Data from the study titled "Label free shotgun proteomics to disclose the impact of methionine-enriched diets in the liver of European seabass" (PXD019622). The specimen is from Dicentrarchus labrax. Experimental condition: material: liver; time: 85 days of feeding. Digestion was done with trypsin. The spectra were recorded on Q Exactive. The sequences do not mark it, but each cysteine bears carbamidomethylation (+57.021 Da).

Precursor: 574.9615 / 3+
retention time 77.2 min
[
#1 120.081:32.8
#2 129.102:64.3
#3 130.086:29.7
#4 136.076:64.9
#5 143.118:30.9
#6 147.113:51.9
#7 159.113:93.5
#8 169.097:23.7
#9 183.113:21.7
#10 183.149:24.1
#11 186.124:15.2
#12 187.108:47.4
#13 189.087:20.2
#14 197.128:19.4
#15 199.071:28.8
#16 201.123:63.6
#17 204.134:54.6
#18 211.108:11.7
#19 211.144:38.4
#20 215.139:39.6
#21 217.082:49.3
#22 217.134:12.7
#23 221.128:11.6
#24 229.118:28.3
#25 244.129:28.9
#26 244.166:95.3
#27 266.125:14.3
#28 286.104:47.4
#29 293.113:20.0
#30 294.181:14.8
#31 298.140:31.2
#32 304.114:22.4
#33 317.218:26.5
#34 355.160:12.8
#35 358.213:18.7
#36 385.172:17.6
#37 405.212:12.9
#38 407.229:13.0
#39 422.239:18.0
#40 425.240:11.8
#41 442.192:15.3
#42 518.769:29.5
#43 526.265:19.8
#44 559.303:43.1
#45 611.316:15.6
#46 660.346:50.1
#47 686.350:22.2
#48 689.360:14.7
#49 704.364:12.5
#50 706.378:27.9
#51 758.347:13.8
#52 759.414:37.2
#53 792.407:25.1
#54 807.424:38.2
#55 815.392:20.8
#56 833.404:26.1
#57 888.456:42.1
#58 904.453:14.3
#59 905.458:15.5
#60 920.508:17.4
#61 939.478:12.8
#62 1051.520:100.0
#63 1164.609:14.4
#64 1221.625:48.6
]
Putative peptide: VSESVGIYEVTHQFK
Posterior probability: 0.99
Modified residues: none | Calculated monoisotopic mass: 1721.8625 Da | Precursor mass error: +0.1 ppm | Matched intensity: 63% | Species: Dicentrarchus labrax
Explained peaks: y1 (147.113), y2 (294.181), y3 (422.239), y4 (559.303), y5 (660.346), y6 (759.414), y7 (888.456), y8 (1051.520), y8 2+ (526.265), y9 (1164.609), y10 (1221.625), y10 2+ (611.316), y12 2+ (704.364), b2 (187.108), y1-H2O (129.102), y1-NH3 (130.086), y3-NH3 (405.212), b2-H2O (169.097), b3-H2O (298.140), b4-H2O (385.172), a2 (159.113), internal VT-H2O (183.113), internal SE-CO (189.087), internal SE-H2O (199.071), internal VT (201.123), internal EV-H2O (211.108), internal SE (217.082), internal EV (229.118), internal SVG (244.129), internal HQ (266.125), internal SES-H2O (286.104), internal YE (293.113), internal SES (304.114), F immonium (120.081), Y immonium (136.076)